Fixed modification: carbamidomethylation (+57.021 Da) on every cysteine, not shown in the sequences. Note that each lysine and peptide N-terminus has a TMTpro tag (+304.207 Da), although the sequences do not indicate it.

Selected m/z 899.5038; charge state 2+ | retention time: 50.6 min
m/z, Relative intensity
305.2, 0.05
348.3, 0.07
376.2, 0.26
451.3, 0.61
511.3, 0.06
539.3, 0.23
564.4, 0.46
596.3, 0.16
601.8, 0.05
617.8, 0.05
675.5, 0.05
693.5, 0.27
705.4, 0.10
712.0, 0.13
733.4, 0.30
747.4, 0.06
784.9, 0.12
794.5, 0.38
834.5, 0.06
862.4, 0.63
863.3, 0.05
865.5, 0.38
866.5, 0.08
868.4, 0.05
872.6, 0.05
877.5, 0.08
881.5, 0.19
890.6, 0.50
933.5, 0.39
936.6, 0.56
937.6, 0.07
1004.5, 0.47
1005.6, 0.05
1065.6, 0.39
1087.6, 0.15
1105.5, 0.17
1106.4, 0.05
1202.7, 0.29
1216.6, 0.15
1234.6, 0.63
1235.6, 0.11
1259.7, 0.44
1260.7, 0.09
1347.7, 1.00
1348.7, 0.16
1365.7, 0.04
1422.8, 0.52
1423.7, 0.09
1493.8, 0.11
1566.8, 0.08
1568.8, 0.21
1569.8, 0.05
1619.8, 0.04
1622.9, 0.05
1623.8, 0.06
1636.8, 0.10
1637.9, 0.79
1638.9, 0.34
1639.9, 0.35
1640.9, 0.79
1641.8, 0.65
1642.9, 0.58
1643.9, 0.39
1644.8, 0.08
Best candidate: AYGHEAATEIK
Confidence: 0.99
Modified residues: only the fixed ones
Intensity explained: 67%
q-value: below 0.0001
Protein match: Putative Adenosine kinase (KY5_2143c, A0A291Q602)
Stretches of unproven order: none
Annotated peaks:
1347.7,b10
862.4,b5
1234.6,b9
451.3,y1
936.6,y6
1422.8,y10
890.6,precursor-H2O++
1004.5,b7
564.4,y2
1259.7,y9
1065.6,y7
933.5,b6
794.5,y4
865.5,y5
733.4,b4
1202.7,y8
693.5,y3
376.2,b1
539.3,b2
1105.5,b8
596.3,b3
1348.7,b10 13C
1087.6,b8-H2O
1216.6,b9-H2O
712.0,y10++
1235.6,b9 13C
705.4,a4
1260.7,y9 13C
1423.7,y10 13C
866.5,y5 13C
937.6,y6 13C
348.3,a1
511.3,a2
834.5,a5
1106.4,b8 13C
617.8,b9++
1005.6,b7 13C
675.5,y3-H2O
601.8,y8++
863.3,b5 13C

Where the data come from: Species of origin: Streptomyces formicae. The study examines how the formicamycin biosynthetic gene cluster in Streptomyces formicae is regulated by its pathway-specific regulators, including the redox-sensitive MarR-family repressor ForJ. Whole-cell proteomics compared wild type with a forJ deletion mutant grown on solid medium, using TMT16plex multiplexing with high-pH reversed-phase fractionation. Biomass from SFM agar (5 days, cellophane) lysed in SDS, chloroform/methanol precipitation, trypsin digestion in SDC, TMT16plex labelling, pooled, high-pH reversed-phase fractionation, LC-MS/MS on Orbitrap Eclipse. Conditions of this sample: material: whole-cell biomass; medium: SFM agar; time: 5 days growth. For digestion, trypsin was used. Mass spectrometer Orbitrap Eclipse, fragmentation CID. Low-resolution MS/MS; allow 0.5 m/z on fragment masses.